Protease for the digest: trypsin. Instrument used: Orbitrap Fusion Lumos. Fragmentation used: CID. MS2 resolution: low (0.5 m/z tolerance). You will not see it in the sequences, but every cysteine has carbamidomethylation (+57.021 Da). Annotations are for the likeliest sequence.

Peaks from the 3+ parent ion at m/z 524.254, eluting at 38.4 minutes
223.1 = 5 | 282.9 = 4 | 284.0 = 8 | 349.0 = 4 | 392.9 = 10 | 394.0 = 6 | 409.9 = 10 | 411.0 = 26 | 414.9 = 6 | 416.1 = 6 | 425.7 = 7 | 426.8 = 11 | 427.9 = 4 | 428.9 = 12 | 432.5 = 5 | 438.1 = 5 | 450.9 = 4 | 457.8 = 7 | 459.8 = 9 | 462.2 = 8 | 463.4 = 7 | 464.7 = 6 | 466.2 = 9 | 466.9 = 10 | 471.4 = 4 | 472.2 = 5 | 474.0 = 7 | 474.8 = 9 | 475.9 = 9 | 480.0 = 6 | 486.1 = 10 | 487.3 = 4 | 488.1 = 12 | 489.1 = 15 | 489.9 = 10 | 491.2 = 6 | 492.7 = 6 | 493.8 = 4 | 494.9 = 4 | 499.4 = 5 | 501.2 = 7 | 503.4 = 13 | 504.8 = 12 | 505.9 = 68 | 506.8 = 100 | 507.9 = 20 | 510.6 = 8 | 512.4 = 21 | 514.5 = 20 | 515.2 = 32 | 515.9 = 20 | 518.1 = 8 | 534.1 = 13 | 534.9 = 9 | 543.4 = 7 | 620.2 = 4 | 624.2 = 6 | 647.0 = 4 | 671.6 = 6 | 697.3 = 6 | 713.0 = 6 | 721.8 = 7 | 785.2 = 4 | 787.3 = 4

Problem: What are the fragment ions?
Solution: y5 (534.1); y6 +Y (697.3); y7^2 +S (392.9); y8^2 +F (466.2); y10^2 +PG (543.4); y14^2 (721.8); b8 (787.3); b9-18^2 (428.9)

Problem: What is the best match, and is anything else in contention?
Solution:
#1 KTGQAPGFSYSDANK (confidence 0.99)

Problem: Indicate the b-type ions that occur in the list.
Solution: b8.

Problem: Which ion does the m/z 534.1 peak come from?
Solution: The annotation at m/z 534.1 is y5, which stands for the last 5 residues (SDANK), charge 1+.

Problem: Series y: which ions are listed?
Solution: y5, y6, y7, y8, y10 and y14.

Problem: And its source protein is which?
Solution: Cytochrome c domain-containing protein (PMACD_LOCUS13870, A0A821WV61, Pieris macdunnoughi), residues 44 to 58.